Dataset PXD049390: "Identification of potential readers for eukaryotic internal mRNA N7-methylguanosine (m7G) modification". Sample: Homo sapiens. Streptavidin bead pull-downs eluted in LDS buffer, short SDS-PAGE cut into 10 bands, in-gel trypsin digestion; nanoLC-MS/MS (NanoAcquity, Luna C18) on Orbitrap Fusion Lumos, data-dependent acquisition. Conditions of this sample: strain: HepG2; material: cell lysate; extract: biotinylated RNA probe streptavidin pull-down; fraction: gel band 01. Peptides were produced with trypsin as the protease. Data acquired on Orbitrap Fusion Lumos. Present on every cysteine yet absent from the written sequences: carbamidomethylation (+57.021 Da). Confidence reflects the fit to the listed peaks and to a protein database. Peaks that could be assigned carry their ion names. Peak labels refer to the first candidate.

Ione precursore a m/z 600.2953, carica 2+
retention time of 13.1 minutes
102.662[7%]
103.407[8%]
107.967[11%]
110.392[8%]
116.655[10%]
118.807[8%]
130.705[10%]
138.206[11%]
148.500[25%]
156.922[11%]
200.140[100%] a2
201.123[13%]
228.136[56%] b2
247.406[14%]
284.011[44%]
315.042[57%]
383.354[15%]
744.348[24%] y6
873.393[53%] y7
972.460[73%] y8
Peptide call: NIVECNSHVK (90%)
Theoretical neutral mass: 1198.5765 Da
Intensity explained: 55%
Bonds covered: 3 of 9
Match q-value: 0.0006
Protein's organism: Homo sapiens